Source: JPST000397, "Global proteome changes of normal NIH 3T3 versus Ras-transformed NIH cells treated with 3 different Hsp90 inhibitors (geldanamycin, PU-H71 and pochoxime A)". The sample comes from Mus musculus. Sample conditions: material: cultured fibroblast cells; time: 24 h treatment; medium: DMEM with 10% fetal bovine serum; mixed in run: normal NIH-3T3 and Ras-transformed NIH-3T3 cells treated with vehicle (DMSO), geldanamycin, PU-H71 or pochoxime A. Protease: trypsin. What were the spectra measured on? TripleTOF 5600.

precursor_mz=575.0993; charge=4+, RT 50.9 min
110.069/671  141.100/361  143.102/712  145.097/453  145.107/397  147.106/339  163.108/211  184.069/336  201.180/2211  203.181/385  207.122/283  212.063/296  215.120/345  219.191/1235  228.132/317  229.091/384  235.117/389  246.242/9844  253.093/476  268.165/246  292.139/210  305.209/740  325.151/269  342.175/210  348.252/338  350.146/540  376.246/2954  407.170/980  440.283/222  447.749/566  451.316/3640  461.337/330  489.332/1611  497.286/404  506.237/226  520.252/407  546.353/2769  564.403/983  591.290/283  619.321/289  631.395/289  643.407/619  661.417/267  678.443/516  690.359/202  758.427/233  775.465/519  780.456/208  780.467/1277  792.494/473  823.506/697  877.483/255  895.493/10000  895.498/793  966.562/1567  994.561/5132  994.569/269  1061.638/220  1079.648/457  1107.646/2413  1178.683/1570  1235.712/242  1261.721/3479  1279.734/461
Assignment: (+304.21)-AIGPHDVLATLLNNLK(+304.21)
Posterior probability: 99%
Not ruled out: none close
Modifications: an iTRAQ 8-plex tag on the N-terminus and an iTRAQ 8-plex tag on K16
Monoisotopic mass: 2296.3728 Da
Precursor mass error: -2.1 ppm
Matched intensity: 66%
Bond coverage: 14 of 15
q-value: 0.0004
Precursor neutral mass: 2296.368 Da
Marked peaks:
y1	451.316
y2	564.403
y3	678.443
y4	792.494
b1	376.246
b2	489.332
b3	546.353
b4	643.407
b5	780.467
b6	895.493
b7	994.561
b8	1107.646
b9	1178.683
b10	1279.734
y3-NH3	661.417
y4-NH3	775.465
b6-H2O	877.483
b10-H2O	1261.721
a1	348.252
a2	461.337
a7	966.562
a8	1079.648
internal-PH-CO	207.122
internal-LN	228.132
internal-NN	229.091
internal-PH	235.117
internal-HD	253.093
internal-IGP	268.165
internal-GPH	292.139
internal-LNN	342.175
internal-PHD	350.146
internal-GPHD	407.170
immonium H	110.069